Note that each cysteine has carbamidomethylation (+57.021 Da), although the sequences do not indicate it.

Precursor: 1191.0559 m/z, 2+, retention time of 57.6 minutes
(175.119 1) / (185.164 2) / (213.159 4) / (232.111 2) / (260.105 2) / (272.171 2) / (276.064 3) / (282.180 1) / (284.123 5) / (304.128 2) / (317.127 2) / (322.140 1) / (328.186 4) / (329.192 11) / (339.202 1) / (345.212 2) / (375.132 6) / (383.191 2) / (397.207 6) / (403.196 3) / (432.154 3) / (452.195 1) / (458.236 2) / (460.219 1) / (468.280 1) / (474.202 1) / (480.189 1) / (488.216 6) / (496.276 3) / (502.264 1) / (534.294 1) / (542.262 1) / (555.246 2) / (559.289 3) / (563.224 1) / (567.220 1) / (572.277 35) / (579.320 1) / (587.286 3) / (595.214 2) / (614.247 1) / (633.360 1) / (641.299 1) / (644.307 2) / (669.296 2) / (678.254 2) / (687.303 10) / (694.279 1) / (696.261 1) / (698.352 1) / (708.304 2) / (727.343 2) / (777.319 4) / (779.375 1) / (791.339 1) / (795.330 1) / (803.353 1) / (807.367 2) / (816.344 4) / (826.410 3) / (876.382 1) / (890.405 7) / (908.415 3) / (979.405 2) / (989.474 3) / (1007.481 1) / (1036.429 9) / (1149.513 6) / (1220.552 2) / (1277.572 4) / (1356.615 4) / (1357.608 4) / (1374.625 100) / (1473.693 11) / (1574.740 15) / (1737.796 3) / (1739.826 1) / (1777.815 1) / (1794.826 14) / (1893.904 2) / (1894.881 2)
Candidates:
- LVDCVGYTVPGALGYEDNEGPR, very strong
Monoisotopic mass: 2380.1005 Da | Mass error: -1.4 ppm | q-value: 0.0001 | Precursor neutral mass: 2380.097 Da | Order not fixed by the main ion series: L1-V2
Peaks accounted for: 1374.625 is y13 | 572.277 is y5 | 1574.740 is y15 | 1794.826 is y17 | 329.192 is y3 | 1473.693 is y14 | 687.303 is y6 | 1036.429 is y9 | 890.405 is b8-H2O | 375.132 is internal VDC | 488.216 is b4 | 1149.513 is y10 | 284.123 is internal EGP | 1357.608 is y13-NH3 | 213.159 is b2 | 1277.572 is y12 | 1356.615 is y13-H2O | 328.186 is b3 | 816.344 is y7 | 276.064 is internal DC | 1737.796 is y16 | 587.286 is b5 | 432.154 is internal DCVG | 989.474 is b9-H2O | 908.415 is b8 | 559.289 is a5 | 317.127 is internal CVG | 185.164 is a2 | 1220.552 is y11 | 260.105 is internal CV | 644.307 is b6 | 669.296 is y6-H2O | 807.367 is b7 | 458.236 is y4 | 232.111 is internal CV-CO | 272.171 is y2 | 1893.904 is y18 | 979.405 is y8 | 304.128 is internal GYT-H2O | 555.246 is y5-NH3 | 474.202 is internal VDCV | 480.189 is internal CVGY | 460.219 is a4 | 175.119 is y1 | 1007.481 is b9 | 322.140 is internal GYT | 779.375 is a7 | 339.202 is internal PGAL

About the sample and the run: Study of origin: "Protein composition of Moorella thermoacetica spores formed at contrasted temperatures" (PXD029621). Organism of origin: Moorella thermoacetica ATCC 39073. The sample: strain: ATCC 39073; material: spores; treatment: sporulation at 55 °C; medium: meat liver agar; extract: total spore protein extract. Protease used: trypsin. The spectra come from Exactive Plus, and fragmentation was by HCD.